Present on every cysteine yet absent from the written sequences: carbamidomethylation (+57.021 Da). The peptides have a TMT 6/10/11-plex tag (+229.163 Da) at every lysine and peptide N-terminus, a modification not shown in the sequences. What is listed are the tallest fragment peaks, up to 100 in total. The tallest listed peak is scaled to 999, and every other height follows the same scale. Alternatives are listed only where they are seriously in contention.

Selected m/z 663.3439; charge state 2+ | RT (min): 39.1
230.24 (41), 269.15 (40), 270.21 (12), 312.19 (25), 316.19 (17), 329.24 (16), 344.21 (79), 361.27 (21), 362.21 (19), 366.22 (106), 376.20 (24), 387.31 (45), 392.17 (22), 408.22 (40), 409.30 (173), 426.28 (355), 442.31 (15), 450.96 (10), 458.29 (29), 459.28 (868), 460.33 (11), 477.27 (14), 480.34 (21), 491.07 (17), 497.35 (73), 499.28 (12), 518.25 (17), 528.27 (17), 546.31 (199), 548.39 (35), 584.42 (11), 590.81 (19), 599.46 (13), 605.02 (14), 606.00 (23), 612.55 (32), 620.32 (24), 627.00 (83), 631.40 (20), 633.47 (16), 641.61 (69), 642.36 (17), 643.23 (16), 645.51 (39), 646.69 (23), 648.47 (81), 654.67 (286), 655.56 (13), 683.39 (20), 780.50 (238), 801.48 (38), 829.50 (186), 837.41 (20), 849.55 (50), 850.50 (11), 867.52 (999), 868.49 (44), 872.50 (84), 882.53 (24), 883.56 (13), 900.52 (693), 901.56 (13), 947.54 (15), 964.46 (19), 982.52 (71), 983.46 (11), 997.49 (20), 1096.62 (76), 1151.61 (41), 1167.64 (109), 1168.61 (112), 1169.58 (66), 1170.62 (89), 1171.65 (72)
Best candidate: NDSPWAPPGR
Conf.: firm
Modifications: only the fixed ones
Cleavages seen: 8 of 9
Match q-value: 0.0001
Species: Homo sapiens
Annotated peaks: [(329.24, "y_3"), (426.28, "y_4"), (497.35, "y_5"), (683.39, "y_6"), (780.50, "y_7"), (867.52, "y_8"), (982.52, "y_9"), (344.21, "b_1"), (459.28, "b_2"), (546.31, "b_3"), (829.50, "b_5"), (900.52, "b_6"), (997.49, "b_7"), (1151.61, "b_9"), (312.19, "y_3-NH3"), (408.22, "y_4-H2O"), (409.30, "y_4-NH3"), (480.34, "y_5-NH3"), (849.55, "y_8-H2O"), (882.53, "b_6-H2O"), (801.48, "a_5"), (872.50, "a_6"), (654.67, "p-H2O^2"), (460.33, "b_2+i"), (868.49, "y_8+i"), (901.56, "b_6+i"), (983.46, "y_9+i")]

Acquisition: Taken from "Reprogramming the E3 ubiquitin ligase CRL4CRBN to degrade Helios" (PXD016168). The specimen is from Homo sapiens. Conditions of this sample: run type: fraction series; strain: Jurkat; material: cells; health: T-cell acute lymphoblastic leukemia cell line; time: 4 hours; tmt channels: vehicle (DMSO) x3, ALV1 1 µM, ALV2 1 µM; fraction: 11. For digestion, trypsin was used. Spectra were acquired by CID fragmentation; the instrument was Orbitrap Fusion Lumos. The fragment scans are low resolution (about ±0.5 m/z).